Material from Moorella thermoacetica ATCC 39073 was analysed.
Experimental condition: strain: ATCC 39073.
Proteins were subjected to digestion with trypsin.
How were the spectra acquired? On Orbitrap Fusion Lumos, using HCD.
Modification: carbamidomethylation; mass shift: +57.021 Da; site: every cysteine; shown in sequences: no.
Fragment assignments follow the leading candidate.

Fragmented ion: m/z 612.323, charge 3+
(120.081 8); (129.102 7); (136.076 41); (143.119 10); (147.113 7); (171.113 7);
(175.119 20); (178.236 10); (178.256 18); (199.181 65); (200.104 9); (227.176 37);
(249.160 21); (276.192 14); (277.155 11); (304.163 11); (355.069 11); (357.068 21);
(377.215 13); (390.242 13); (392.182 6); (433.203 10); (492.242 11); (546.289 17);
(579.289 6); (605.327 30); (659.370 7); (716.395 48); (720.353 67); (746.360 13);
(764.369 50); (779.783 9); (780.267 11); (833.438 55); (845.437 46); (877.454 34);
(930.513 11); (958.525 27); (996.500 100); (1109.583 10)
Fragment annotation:
- 175.119: y1
- 304.163: y2
- 433.203: y3
- 546.289: y4
- 659.370: y5
- 716.395: y6
- 845.437: y7
- 958.525: y8
- 579.289: b6
- 764.369: b8
- 877.454: b9
- 746.360: b8-H2O
Ranking:
#1 HPLSSGGQILEGIIEER	high, 90%
Formula: C79H131N23O27 | Calculated monoisotopic mass: 1833.9585 Da | Bonds covered: 10 of 16 | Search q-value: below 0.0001 | Neutral mass: 1833.947 Da | Residues whose order the peaks leave open: H1-G6, G7-Q8
Likely interfering peptide: LLYLDLDTTR, 2+, precursor 611.84. Ions: b2 227.176, y3 377.215, b3 390.242, y4 492.242, y5 605.327, y6 720.353, y7 833.438, y8 996.500, y9 1109.583